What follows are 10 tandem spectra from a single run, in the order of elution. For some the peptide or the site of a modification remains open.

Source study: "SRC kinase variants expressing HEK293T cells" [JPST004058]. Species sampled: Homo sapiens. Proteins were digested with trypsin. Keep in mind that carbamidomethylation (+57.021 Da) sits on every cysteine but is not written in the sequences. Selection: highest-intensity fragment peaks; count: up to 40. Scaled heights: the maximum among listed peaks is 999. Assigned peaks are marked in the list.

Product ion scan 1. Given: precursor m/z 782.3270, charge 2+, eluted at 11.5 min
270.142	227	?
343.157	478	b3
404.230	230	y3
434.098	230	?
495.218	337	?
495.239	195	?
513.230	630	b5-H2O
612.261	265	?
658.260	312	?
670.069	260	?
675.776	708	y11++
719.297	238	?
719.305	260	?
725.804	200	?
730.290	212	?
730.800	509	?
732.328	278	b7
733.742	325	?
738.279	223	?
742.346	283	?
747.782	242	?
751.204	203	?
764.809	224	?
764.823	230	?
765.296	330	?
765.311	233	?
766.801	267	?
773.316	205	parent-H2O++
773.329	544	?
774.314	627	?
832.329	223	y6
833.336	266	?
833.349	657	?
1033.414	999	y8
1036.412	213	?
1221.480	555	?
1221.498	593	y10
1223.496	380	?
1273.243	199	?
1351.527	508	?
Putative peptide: NVESTNSNAY(+79.97)TQR
Estimated confidence: more likely than not
Could also be: NVESTNSNAYT(+79.97)QR [less likely]; NVESTNS(+79.97)NAYTQR [less likely]
Same sequence; the site is what is uncertain.

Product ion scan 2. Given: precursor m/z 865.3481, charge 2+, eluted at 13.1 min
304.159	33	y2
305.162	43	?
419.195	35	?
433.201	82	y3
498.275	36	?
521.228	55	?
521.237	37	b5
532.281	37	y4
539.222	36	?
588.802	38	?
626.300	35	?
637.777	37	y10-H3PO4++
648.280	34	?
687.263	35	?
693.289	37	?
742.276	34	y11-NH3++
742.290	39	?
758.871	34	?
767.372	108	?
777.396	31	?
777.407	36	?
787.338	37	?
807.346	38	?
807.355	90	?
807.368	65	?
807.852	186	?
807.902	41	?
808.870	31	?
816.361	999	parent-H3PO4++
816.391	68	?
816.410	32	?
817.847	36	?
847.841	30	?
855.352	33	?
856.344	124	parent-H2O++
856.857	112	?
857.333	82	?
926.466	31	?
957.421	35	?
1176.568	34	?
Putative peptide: GTAQYSS(+79.97)QKS(+79.97)VEER
Estimated confidence: less likely
Could also be: GTAQYS(+79.97)SQKS(+79.97)VEER [less likely]; GTAQYS(+79.97)S(+79.97)QKSVEER [less likely]; GTAQY(+79.97)SSQKS(+79.97)VEER [less likely]
Same sequence; the site is what is uncertain.

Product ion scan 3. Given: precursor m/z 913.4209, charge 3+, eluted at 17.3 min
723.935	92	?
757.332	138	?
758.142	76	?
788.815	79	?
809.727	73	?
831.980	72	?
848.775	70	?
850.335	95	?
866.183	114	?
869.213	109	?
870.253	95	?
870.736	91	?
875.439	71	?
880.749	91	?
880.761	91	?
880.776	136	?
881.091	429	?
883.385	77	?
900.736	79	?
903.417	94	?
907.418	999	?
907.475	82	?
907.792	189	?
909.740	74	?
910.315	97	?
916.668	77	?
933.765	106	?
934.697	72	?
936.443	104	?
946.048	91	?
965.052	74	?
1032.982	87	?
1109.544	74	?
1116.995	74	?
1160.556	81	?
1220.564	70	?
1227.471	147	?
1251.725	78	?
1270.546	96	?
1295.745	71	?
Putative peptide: none found

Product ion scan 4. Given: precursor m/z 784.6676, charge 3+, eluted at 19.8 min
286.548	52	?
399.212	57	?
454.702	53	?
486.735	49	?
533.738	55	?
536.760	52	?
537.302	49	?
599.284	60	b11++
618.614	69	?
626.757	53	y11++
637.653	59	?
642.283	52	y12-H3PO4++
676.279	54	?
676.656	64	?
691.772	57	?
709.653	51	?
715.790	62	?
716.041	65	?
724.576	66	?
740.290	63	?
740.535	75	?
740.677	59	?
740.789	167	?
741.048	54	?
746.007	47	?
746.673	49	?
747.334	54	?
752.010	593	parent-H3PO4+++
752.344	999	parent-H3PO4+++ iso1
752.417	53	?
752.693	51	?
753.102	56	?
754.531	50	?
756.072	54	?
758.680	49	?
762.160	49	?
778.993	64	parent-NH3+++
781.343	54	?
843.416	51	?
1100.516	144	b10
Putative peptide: ARPMEGSLEEPQETS(+79.97)HSGSDK
Estimated confidence: less likely
Could also be: ARPMEGSLEEPQETSHS(+79.97)GSDK [less likely]; ARPMEGSLEEPQETSHSGS(+79.97)DK [less likely]; ARPMEGSLEEPQET(+79.97)SHSGSDK [less likely]
Same sequence; the site is what is uncertain.

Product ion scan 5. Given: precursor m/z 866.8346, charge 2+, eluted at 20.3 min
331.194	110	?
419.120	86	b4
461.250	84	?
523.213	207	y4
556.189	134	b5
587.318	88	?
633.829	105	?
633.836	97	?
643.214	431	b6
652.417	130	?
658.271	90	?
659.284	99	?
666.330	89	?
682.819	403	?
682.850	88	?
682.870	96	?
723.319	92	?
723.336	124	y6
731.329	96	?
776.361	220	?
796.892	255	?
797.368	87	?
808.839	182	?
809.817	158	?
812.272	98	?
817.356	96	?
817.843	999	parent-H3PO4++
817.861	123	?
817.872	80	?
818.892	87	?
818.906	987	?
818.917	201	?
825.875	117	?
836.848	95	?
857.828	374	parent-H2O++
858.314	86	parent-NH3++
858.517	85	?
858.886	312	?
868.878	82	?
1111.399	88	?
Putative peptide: DGDMHSS(+79.97)SLTVECSK
Estimated confidence: about even
Could also be: DGDMHSSS(+79.97)LTVECSK [less likely]; DGDMHS(+79.97)SSLTVECSK [less likely]
Same sequence; the site is what is uncertain.

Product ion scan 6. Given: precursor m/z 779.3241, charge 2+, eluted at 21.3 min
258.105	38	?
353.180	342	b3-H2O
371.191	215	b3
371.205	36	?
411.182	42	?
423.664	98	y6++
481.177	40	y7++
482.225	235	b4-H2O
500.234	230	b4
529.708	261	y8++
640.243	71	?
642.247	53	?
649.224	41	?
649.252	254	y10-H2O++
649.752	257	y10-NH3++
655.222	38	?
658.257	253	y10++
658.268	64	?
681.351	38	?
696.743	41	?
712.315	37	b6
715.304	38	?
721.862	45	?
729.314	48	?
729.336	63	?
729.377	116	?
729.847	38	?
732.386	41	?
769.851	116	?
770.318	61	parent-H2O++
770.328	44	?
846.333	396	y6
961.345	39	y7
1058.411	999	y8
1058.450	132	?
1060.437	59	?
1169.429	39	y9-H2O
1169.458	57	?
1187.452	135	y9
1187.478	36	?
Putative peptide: EIQEPDPTY(+79.97)EEK
Estimated confidence: highly likely
Molecular formula: C64H97N14O29P; Cleavages seen: 5 of 11

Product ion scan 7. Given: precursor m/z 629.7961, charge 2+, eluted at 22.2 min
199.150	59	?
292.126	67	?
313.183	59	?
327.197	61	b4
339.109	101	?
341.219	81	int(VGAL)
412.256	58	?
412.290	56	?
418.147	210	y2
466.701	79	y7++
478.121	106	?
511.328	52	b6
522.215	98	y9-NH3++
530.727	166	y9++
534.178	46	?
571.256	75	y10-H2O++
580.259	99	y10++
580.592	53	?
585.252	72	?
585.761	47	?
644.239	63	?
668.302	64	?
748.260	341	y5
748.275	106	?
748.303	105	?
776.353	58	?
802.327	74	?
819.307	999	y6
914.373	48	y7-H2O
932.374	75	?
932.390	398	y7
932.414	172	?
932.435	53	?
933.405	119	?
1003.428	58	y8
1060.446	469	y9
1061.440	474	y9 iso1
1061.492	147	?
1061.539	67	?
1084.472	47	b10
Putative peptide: VVGALASQDY(+79.97)R
Estimated confidence: almost certain
Molecular formula: C51H84N15O20P; Cleavages seen: 8 of 10

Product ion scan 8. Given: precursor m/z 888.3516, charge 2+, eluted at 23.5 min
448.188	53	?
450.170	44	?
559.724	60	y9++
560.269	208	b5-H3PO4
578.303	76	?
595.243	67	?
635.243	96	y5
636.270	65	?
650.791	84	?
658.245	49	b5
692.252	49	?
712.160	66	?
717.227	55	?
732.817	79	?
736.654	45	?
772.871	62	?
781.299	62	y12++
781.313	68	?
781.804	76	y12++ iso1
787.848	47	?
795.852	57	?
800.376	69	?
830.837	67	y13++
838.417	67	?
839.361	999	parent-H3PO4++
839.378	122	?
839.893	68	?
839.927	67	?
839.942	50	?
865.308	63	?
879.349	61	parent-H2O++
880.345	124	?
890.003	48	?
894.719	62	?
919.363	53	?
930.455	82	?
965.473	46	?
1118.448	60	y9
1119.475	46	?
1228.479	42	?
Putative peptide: DVYLS(+79.97)PRDDGY(+79.97)STK
Estimated confidence: more likely than not
Could also be: DVYLS(+79.97)PRDDGYS(+79.97)TK [less likely]; DVYLS(+79.97)PRDDGYST(+79.97)K [less likely]
Same sequence; the site is what is uncertain.

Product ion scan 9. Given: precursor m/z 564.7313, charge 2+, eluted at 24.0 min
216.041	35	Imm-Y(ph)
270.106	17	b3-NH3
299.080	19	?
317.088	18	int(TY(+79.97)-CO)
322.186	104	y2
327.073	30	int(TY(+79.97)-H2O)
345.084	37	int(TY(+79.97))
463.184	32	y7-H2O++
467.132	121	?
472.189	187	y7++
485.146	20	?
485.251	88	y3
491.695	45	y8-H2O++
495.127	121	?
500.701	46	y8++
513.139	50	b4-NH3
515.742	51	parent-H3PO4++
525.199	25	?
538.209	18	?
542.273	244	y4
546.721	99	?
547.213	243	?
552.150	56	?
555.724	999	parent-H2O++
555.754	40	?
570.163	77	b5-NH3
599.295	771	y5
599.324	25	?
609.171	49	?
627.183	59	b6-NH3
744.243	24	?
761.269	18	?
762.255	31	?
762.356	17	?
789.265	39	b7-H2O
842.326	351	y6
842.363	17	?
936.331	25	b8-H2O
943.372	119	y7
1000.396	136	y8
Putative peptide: QGTY(+79.97)GGYFR
Estimated confidence: almost certain
Molecular formula: C48H66N13O17P; Cleavages seen: 7 of 8

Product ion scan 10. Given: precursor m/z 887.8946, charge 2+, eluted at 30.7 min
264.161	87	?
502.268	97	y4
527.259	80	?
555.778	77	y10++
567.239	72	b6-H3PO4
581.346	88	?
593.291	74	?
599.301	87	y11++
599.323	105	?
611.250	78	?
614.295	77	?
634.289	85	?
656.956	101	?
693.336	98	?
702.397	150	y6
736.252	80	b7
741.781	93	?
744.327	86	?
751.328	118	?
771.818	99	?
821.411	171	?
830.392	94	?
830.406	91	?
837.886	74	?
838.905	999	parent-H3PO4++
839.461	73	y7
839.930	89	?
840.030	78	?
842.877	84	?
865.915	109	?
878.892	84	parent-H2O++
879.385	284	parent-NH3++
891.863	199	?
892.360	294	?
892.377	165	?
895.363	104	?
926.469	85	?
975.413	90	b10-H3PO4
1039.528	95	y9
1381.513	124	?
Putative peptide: (-17.03)-QLS(+79.97)ADSAEAHSLNVNR
Estimated confidence: more likely than not
Could also be: (-17.03)-QLSADS(+79.97)AEAHSLNVNR [less likely]
Same sequence; the site is what is uncertain.